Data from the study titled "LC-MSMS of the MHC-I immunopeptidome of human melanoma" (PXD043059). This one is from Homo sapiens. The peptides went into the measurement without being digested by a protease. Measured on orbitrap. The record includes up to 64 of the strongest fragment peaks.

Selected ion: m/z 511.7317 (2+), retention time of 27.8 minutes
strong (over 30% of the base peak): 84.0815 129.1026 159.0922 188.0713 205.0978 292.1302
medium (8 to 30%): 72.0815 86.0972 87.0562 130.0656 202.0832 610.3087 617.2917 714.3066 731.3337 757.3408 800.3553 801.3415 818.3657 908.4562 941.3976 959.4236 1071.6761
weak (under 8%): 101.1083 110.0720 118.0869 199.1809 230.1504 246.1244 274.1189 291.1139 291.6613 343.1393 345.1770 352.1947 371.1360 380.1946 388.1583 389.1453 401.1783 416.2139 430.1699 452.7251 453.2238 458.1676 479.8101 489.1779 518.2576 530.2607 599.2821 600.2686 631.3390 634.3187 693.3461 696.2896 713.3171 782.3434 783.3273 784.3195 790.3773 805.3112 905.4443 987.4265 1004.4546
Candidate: KTDANSNSW
ID confidence: 0.99
Molecular formula: C42H63N13O17 | Error: +2.3 ppm | Intensity explained: 42% | Backbone bonds with an ion: 7 of 8 | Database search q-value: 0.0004 | Protein: cAMP-responsive element-binding protein-like 2 (CREBL2, O60519) | Position in protein: 112-120 | Species: Homo sapiens | Residues the ladder does not order: K1-T2
Peaks accounted for: K-NH3 immonium = 84.08; N immonium = 87.06; a(1) = 101.11; W immonium = 159.09; y(1) = 205.10; b(2) = 230.15; y(2)-H2O = 274.12; y(2) = 292.13; b(3) = 345.18; y(3)-H2O = 388.16; y(3)-NH3 = 389.15; b(4) = 416.21; b(5) = 530.26; b(6)-H2O = 599.28; b(6)-NH3 = 600.27; b(6) = 617.29; b(7)-H2O = 713.32; b(7)-NH3 = 714.31; b(7) = 731.33; b(8)-H2O = 800.36; b(8)-NH3 = 801.34; b(8) = 818.37